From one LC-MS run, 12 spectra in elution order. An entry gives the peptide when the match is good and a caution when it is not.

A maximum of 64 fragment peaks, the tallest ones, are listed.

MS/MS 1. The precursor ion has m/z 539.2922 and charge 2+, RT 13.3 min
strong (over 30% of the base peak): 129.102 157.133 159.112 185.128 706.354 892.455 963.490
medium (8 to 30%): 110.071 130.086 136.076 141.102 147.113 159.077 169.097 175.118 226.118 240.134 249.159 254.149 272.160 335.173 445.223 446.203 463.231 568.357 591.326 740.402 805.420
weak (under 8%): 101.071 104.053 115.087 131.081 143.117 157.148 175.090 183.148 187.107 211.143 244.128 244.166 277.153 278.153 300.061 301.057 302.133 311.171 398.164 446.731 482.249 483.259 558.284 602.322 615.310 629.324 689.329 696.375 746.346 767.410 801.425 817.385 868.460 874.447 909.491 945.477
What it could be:
- IASVDKQGMK picked at isotope +1 (very high, 99%)
Modified residues: none
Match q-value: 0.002
Order not fixed by the main ion series: none
Ions assigned:
- 101.07: Imm-Q
- 104.05: Imm-M
- 129.10: y1-H2O+
- 130.09: y1-NH3+
- 131.08: int AS-CO
- 147.11: y1+
- 157.13: a2+
- 159.08: int AS
- 159.11: int SV-CO
- 169.10: int SV-H2O
- 185.13: b2+
- 187.11: int SV
- 244.13: int DK
- 244.17: a3+
- 254.15: b3-H2O+
- 272.16: b3+
- 278.15: y2+
- 302.13: int SVD
- 335.17: y3+
- 445.22: y4-H2O+
- 446.20: y4-NH3+
- 446.73: y8++
- 463.23: y4+
- 482.25: y9++
- 591.33: y5+
- 689.33: y6-NH3+
- 706.35: y6+
- 805.42: y7+
- 874.45: y8-H2O+
- 892.46: y8+
- 945.48: y9-H2O+
- 963.49: y9+

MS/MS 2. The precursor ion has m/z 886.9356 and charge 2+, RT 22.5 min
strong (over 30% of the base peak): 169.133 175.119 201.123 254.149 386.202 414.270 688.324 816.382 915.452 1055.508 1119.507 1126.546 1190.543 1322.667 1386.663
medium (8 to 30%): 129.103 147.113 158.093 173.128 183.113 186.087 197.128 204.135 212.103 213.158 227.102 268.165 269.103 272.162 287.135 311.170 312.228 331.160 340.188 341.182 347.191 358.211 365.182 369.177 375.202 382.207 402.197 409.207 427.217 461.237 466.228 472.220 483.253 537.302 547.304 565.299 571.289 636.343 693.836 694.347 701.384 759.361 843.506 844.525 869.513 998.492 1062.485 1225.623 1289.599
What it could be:
- VTANPVAGM(ox)VGAPSEAER picked at isotope +1 (very high, 99%)
Modified residues: oxidation on M9
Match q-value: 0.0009
Order not fixed by the main ion series: V1-T2, P13-E15, A16-E17
Ions assigned:
- 158.09: y1-NH3+
- 169.13: int PV-CO
- 173.13: a2+
- 175.12: y1+
- 183.11: b2-H2O+
- 186.09: int AN
- 197.13: int PV
- 201.12: b2+
- 212.10: int NP
- 254.15: b3-H2O+
- 268.17: int PVA
- 272.16: b3+
- 287.14: y2-NH3+
- 311.17: int NPV
- 358.21: a4+
- 369.18: b4-NH3+
- 375.20: y3+
- 382.21: int ANPV
- 386.20: b4+
- 466.23: b5-NH3+
- 472.22: int PVAGM(ox)
- 483.25: b5+
- 565.30: b6-NH3+
- 571.29: int PVAGM(ox)V
- 688.32: y6+
- 693.84: y14++
- 759.36: y7+
- 816.38: y8+
- 915.45: y9+
- 998.49: y10-CH4SO+
- 1055.51: y11-CH4SO+
- 1062.49: y10+
- 1119.51: y11+
- 1126.55: y12-CH4SO+
- 1190.54: y12+
- 1322.67: y14-CH4SO+
- 1386.66: y14+

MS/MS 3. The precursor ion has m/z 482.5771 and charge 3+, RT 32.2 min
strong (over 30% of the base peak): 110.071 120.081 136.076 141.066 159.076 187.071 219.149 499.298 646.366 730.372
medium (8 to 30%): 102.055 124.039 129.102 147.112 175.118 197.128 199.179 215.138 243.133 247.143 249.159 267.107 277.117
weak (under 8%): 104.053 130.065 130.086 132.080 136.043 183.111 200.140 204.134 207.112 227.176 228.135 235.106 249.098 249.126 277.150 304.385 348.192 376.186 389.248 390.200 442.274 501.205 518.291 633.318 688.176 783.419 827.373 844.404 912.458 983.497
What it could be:
- GEIYAEHFGPLGR (very high, 99%)
Modified residues: none
Mass error: -0.3 ppm
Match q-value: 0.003
Order not fixed by the main ion series: G1-E2, I3-Y4, P10-G12
Ions assigned:
- 102.06: Imm-E
- 110.07: Imm-H
- 120.08: Imm-F
- 136.08: Imm-Y
- 159.08: a2+
- 175.12: y1+
- 187.07: b2+
- 207.11: int YA-CO
- 215.14: int EI-CO
- 235.11: int YA
- 243.13: int EI
- 249.10: int EH-H2O
- 267.11: int EH
- 348.19: int IYA
- 442.27: y4+
- 499.30: y5+
- 501.21: int YAEH
- 646.37: y6+
- 783.42: y7+
- 912.46: y8+
- 983.50: y9+

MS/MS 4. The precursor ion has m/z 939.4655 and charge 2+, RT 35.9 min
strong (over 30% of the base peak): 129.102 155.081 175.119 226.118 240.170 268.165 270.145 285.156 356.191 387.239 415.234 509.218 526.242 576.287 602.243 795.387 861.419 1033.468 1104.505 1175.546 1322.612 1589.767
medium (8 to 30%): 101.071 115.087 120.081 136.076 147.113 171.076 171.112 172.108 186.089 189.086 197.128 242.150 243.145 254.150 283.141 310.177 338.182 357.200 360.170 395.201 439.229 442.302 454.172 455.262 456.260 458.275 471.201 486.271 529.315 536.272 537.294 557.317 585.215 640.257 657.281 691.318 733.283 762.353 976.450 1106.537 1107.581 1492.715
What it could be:
- TSVPGIFAAGDVADHTYR picked at isotope +1 (very high, 99%)
Modified residues: none
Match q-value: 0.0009
Order not fixed by the main ion series: T1-S2, G5-I6
Ions assigned:
- 120.08: Imm-F
- 136.08: Imm-Y
- 155.08: int PG
- 171.08: b2-H2O+
- 171.11: int GI
- 175.12: y1+
- 189.09: b2+
- 197.13: int VP
- 254.15: int VPG
- 268.17: int PGI
- 270.15: b3-H2O+
- 338.18: y2+
- 415.23: int PGIF
- 439.23: y3+
- 486.27: int PGIFA
- 576.29: y4+
- 691.32: y5+
- 762.35: y6+
- 795.39: y15++
- 861.42: y7+
- 976.45: y8+
- 1033.47: y9+
- 1104.51: y10+
- 1175.55: y11+
- 1322.61: y12+
- 1492.72: y14+
- 1589.77: y15+

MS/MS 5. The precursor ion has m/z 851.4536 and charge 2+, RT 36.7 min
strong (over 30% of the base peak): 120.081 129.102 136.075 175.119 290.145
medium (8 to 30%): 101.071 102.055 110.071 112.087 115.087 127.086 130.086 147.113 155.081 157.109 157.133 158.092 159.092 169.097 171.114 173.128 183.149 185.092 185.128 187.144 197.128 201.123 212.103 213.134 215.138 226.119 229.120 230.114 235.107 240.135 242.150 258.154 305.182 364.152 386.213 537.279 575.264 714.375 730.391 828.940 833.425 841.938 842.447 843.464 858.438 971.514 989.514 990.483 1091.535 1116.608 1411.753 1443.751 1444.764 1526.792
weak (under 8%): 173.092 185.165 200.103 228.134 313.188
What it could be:
- RTPFVELPLGATEDR picked at isotope +1 (moderate, 80%)
Ions assigned:
- 102.06: Imm-E
- 112.09: Imm-R-NH3
- 120.08: Imm-F
- 157.11: y1-H2O+
- 158.09: y1-NH3+
- 175.12: y1+
- 212.10: int GAT-H2O
- 230.11: int GAT
- 242.15: int LGA
- 258.15: b2+
- 290.15: y2+
- 730.39: b6+
- 841.94: precursor-H2O++
- 842.45: precursor-NH3++
- 843.46: b7+
- 858.44: y8+
- 971.51: y9+
- 1411.75: b13+
- 1443.75: y13+
- 1444.76: y13+ 13C
- 1526.79: b14+

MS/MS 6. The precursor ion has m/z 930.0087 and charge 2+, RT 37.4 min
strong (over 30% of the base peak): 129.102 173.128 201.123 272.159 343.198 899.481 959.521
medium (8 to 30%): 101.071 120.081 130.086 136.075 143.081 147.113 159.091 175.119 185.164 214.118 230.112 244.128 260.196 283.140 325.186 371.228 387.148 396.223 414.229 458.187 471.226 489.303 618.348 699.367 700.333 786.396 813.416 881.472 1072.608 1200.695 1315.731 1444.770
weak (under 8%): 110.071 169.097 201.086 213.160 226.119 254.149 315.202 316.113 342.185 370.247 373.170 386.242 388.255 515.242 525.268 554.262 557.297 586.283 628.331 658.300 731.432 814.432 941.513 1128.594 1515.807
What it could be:
- SIAAAEDKIPMLETQLK picked at isotope +1 (very high, 99%)
Modified residues: none
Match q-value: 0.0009
Order not fixed by the main ion series: S1-I2, P10-M11
Ions assigned:
- 101.07: Imm-Q
- 129.10: y1-H2O+
- 130.09: y1-NH3+
- 143.08: int AA
- 147.11: y1+
- 173.13: a2+
- 201.09: int AE
- 201.12: b2+
- 214.12: int AAA
- 230.11: int TQ
- 244.13: int DK
- 254.15: b3-H2O+
- 260.20: y2+
- 272.16: b3+
- 315.20: a4+
- 316.11: int AED
- 325.19: b4-H2O+
- 342.19: int IPM
- 343.20: b4+
- 371.23: y3-NH3+
- 373.17: int EDK
- 386.24: a5+
- 387.15: int AAED
- 388.26: y3+
- 396.22: b5-H2O+
- 414.23: b5+
- 471.23: int PMLE
- 489.30: y4+
- 525.27: b6-H2O+
- 618.35: y5+
- 658.30: b7+
- 700.33: int PMLETQ
- 731.43: y6+
- 786.40: b8+
- 881.47: b9-H2O+
- 899.48: b9+
- 941.51: y8-H2O+
- 959.52: y8+
- 1072.61: y9+
- 1200.70: y10+
- 1315.73: y11+
- 1444.77: y12+
- 1515.81: y13+

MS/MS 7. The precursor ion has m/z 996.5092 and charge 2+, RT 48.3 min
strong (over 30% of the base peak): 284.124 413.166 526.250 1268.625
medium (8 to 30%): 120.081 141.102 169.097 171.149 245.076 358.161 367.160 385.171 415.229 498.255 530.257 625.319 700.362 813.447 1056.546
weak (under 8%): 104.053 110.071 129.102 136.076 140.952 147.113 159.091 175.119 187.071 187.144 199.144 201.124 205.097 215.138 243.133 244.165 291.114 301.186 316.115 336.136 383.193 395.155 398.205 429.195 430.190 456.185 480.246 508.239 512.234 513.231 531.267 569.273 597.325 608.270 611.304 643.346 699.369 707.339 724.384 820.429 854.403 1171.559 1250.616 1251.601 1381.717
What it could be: no peptide assigned

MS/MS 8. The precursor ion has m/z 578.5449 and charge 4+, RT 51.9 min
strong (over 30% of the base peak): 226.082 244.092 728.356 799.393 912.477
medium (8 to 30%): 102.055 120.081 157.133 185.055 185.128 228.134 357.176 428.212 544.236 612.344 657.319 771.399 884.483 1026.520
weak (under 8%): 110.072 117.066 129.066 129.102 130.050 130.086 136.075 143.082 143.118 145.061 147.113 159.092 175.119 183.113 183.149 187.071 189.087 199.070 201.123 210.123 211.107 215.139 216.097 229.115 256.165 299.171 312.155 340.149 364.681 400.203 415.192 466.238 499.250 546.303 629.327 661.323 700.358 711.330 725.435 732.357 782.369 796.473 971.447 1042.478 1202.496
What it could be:
- SGETEDHFLADLTVALGTGHLK (high, 90%)
Modified residues: none
Mass error: +0.6 ppm
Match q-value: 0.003
Order not fixed by the main ion series: S1-G2, E3-A10, L12-V14, G17-L21
Ions assigned:
- 102.06: Imm-E
- 110.07: Imm-H
- 117.07: a2+
- 120.08: Imm-F
- 129.10: y1-H2O+
- 130.09: y1-NH3+
- 145.06: b2+
- 147.11: y1+
- 544.24: b10++
- 612.34: y6+
- 725.44: y7+
- 796.47: y8+
- 1202.50: b11+

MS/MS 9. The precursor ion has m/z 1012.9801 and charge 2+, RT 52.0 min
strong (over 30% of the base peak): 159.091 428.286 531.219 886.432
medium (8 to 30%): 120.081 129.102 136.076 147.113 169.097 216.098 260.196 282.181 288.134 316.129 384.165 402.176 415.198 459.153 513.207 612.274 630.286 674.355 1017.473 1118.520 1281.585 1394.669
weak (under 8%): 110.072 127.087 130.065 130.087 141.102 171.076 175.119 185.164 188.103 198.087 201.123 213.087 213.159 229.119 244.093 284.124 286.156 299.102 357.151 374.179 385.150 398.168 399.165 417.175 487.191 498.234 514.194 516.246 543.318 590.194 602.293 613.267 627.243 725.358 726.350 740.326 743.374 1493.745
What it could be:
- NTWEVIYTMPDMDPALK picked at isotope +1 (very high, 99%)
Modified residues: none
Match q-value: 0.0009
Order not fixed by the main ion series: N1-T2, P10-D11, P14-A15
Ions assigned:
- 129.10: y1-H2O+
- 130.09: y1-NH3+
- 136.08: Imm-Y
- 141.10: int PA-CO
- 147.11: y1+
- 159.09: Imm-W
- 169.10: int PA
- 185.16: int VI-CO
- 188.10: a2+
- 198.09: b2-H2O+
- 201.12: int EV-CO
- 213.09: int PD
- 213.16: int VI
- 216.10: b2+
- 229.12: int EV
- 260.20: y2+
- 282.18: int PAL
- 284.12: int DPA
- 288.13: int TW
- 316.13: int WE
- 374.18: a3+
- 384.17: b3-H2O+
- 385.15: b3-NH3+
- 399.17: int TWE-H2O
- 402.18: b3+
- 415.20: int WEV
- 417.18: int TWE
- 428.29: y4+
- 459.15: int PDMD
- 513.21: b4-H2O+
- 514.19: b4-NH3+
- 516.25: int TWEV
- 531.22: b4+
- 543.32: y5+
- 602.29: a5+
- 612.27: b5-H2O+
- 613.27: b5-NH3+
- 627.24: int PDMDPA
- 630.29: b5+
- 674.36: y6+
- 725.36: b6-H2O+
- 726.35: b6-NH3+
- 743.37: b6+
- 886.43: y8+
- 1017.47: y9+
- 1118.52: y10+
- 1281.59: y11+
- 1394.67: y12+
- 1493.75: y13+

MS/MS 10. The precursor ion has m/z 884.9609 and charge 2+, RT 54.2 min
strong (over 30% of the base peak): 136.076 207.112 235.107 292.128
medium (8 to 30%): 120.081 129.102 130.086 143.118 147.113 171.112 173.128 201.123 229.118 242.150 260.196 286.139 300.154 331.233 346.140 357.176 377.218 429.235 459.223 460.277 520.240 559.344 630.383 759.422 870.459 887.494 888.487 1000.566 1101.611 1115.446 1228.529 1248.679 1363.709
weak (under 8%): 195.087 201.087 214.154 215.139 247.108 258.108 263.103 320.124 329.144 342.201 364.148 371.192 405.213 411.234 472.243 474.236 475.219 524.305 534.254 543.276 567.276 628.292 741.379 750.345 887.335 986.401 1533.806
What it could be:
- YAGLDFTIQEAVEAIK picked at isotope +1 (very high, 99%)
Modified residues: none
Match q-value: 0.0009
Order not fixed by the main ion series: Y1-A2, I8-Q9
Ions assigned:
- 120.08: Imm-F
- 129.10: y1-H2O+
- 130.09: y1-NH3+
- 136.08: Imm-Y
- 143.12: int GL-CO
- 147.11: y1+
- 171.11: int GL
- 201.09: int EA
- 201.12: int LD-CO
- 207.11: a2+
- 214.15: int IQ-CO
- 215.14: int TI
- 229.12: int LD
- 235.11: b2+
- 242.15: int IQ
- 258.11: int QE
- 260.20: y2+
- 263.10: int DF
- 286.14: int GLD
- 292.13: b3+
- 300.15: int EAV
- 329.14: int QEA
- 331.23: y3+
- 346.14: int DFT-H2O
- 357.18: int AGLD
- 364.15: int DFT
- 371.19: int IQE
- 377.22: a4+
- 405.21: b4+
- 460.28: y4+
- 472.24: int TIQE
- 520.24: b5+
- 559.34: y5+
- 630.38: y6+
- 750.35: b7-H2O+
- 759.42: y7+
- 870.46: y8-NH3+
- 1000.57: y9+
- 1101.61: y10+
- 1248.68: y11+
- 1363.71: y12+
- 1533.81: y14+

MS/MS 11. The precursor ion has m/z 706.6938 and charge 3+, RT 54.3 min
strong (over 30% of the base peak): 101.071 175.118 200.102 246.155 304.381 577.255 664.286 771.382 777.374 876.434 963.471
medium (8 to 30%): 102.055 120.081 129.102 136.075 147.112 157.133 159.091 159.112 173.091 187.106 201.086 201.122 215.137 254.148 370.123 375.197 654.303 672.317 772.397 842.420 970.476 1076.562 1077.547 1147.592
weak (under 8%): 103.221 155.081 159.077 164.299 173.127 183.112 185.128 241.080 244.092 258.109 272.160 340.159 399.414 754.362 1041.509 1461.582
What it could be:
- QEELTAVAQAISVLSSDEAR picked at isotope +1 (very high, 99%)
Modified residues: none
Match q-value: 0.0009
Order not fixed by the main ion series: Q1-E2, E3-A6, S16-D17
Ions assigned:
- 101.07: a1+
- 102.06: Imm-E
- 155.08: int TA-H2O
- 157.13: int AI-CO
- 159.11: int SV-CO
- 173.09: int TA
- 173.13: int IS-CO
- 175.12: y1+
- 183.11: int IS-H2O
- 185.13: int AI
- 187.11: int SV
- 200.10: int AQ
- 201.09: int EA
- 201.12: int IS
- 215.14: int LT
- 241.08: b2-NH3+
- 246.16: y2+
- 254.15: int TAV-H2O
- 258.11: b2+
- 272.16: int TAV
- 370.12: b3-NH3+
- 375.20: y3+
- 577.26: y5+
- 654.30: b6-H2O+
- 664.29: y6+
- 672.32: b6+
- 754.36: b7-NH3+
- 771.38: b7+
- 777.37: y7+
- 842.42: b8+
- 876.43: y8+
- 963.47: y9+
- 970.48: b9+
- 1041.51: b10+
- 1076.56: y10+
- 1147.59: y11+

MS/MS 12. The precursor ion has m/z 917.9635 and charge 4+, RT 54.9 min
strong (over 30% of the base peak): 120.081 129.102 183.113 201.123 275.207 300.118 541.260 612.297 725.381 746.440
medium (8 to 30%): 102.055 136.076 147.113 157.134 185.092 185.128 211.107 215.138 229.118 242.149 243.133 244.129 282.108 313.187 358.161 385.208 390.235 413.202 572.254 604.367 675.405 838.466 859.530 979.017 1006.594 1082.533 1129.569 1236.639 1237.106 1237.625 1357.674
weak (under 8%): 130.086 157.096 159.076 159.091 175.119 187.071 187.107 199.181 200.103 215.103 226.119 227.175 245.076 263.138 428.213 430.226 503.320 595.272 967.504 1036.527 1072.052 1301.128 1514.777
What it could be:
- EM(ox)PPDLQAILDGIDADGSGKIDYTEFLAATLDKK picked at isotope +2 (low, 60%)
- EMP(ox)PDLQAILDGIDADGSGKIDYTEFLAATLDKK picked at isotope +2 (very low, 15%)
- EMPP(ox)DLQAILDGIDADGSGKIDYTEFLAATLDKK picked at isotope +2 (very low, 15%)
Ions assigned for the leading candidate:
- 102.06: a1+
- 120.08: Imm-F
- 129.10: y1-H2O+
- 130.09: y1-NH3+
- 136.08: Imm-Y
- 147.11: y1+
- 187.11: y3-NH3++
- 226.12: int AAT-H2O
- 244.13: int AAT
- 275.21: y2+
- 313.19: int LQA
- 390.24: y3+
- 428.21: int DLQA
- 503.32: y4+
- 604.37: y5+
- 675.41: y6+
- 746.44: y7+
- 859.53: y8+
- 979.02: y18++
- 1006.59: y9+
- 1036.53: y19++
- 1072.05: y20++
- 1129.57: y21++
- 1514.78: y13+

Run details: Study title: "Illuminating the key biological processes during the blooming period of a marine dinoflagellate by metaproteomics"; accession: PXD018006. Sample organism: Prorocentrum donghaiense. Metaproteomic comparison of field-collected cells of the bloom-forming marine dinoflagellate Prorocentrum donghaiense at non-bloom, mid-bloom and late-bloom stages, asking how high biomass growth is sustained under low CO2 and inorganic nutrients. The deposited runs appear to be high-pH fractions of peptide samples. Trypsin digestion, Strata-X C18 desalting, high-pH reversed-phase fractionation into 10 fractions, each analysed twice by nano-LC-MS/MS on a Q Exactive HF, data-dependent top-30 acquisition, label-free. Sample conditions: material: cells (field phytoplankton); setting: coastal sea, dinoflagellate bloom area; extract: tryptic peptides, high-pH reversed-phase fraction. Digestion: trypsin. Recorded with HCD fragmentation (instrument: Q Exactive HF).